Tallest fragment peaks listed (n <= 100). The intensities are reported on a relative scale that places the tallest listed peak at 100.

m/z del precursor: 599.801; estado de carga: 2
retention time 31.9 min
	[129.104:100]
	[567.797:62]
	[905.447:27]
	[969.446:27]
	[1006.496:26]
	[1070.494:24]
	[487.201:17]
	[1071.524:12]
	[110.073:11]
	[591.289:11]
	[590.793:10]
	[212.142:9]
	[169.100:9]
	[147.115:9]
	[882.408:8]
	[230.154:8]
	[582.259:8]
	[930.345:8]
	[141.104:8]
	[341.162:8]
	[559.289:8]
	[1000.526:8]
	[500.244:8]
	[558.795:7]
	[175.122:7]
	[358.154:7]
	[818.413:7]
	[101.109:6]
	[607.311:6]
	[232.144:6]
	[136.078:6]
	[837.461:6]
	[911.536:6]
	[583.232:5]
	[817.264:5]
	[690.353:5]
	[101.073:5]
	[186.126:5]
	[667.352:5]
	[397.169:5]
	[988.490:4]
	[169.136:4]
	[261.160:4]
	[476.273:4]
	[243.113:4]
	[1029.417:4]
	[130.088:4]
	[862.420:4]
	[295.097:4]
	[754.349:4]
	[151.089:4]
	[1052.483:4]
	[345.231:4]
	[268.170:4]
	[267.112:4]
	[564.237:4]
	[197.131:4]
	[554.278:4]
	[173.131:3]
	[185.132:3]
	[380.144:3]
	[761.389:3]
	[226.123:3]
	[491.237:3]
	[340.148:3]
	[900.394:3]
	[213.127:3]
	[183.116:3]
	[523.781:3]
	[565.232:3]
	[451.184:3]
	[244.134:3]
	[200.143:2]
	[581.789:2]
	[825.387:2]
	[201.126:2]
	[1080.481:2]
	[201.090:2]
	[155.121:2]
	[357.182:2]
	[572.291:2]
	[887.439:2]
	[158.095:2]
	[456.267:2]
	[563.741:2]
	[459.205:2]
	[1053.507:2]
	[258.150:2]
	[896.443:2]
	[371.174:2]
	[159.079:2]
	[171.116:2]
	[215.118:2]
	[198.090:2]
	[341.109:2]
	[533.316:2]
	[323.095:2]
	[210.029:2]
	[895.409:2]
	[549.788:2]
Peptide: KTSGAM[Oxidation]MMLGR, 90%; or KTSGAMM[Oxidation]MLGR, 5%
Chemical formula: C47H87N15O15S3
Monoisotopic mass: 1197.5668 Da
Cleavages seen: 10 of 10
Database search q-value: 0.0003
Protein: Phosphate acetyltransferase (pta, A0A1D2L2U4)
Residues whose order the peaks leave open: none
Labelled peaks (first sequence): p-CH4SO(2+) (567.797); y9-CH4SO (905.447); y9 (969.446); y10-CH4SO (1006.496); y10 (1070.494); p-NH3(2+) (591.289); p-H2O(2+) (590.793); b2-H2O (212.142); y8 (882.408); b2 (230.154); y1 (175.122); y8-CH4SO (818.413); a1 (101.109); y5 (607.311); y2 (232.144); y6-CH4SO (690.353); y4 (476.273); y6 (754.349); y10-H2O (1052.483); y3 (345.231); y7-CH4SO (761.389); b2-NH3 (213.127); y7 (825.387); b4-NH3 (357.182); y1-NH3 (158.095); y2-NH3 (215.118)
Likely also present: KAYGIVSGYNK [z=2] - y1 (147.115); b2 (200.143); y2 (261.160); b5 (533.316); y6 (667.352); y8 (837.461); y9 (1000.526)

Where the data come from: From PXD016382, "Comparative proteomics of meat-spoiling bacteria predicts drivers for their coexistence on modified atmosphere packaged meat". The sample: material: bacterial cells; medium: meat simulation medium; time: exponential growth phase. The peptides result from digestion with trypsin. Spectra were recorded on Q Exactive HF-X using HCD fragmentation.